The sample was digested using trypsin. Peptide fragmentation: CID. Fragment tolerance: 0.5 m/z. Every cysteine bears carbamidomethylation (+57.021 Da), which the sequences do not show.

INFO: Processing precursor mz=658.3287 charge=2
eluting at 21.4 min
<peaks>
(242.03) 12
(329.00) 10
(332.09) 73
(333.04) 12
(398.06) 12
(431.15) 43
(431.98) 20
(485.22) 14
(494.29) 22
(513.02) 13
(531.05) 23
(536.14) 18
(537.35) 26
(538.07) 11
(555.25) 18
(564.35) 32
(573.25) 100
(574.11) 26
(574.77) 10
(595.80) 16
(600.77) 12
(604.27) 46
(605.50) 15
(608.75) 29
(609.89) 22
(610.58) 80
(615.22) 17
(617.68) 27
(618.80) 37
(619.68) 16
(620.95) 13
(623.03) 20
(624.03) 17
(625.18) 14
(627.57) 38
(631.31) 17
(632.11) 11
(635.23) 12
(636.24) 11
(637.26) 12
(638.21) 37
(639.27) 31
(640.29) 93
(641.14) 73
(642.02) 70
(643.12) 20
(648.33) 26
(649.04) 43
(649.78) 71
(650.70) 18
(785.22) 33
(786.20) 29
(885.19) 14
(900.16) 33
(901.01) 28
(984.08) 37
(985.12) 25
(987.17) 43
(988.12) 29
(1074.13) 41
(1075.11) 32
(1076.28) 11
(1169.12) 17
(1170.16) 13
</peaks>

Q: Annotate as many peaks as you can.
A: 332.09 is y_3, 431.15 is y_4, 785.22 is y_7, 900.16 is y_8, 987.17 is y_9, 494.29 is y_9(2+), 1074.13 is y_10, 573.25 is y_11(2+), 608.75 is y_12(2+), 242.03 is b_3, 329.00 is b_4, 531.05 is b_6, 885.19 is b_9, 984.08 is b_10, 1169.12 is b_12, 398.06 is b_5-H2O, 513.02 is b_6-H2O, 649.04 is prec-H2O(2+), 985.12 is b_10 isotope, 988.12 is y_9 isotope, 1075.11 is y_10 isotope, 1170.16 is b_12 isotope

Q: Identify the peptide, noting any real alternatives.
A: VAASSDEPQVGQK
Match probability: 99%

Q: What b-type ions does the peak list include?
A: b3, b4, b6, b9, b10 and b12.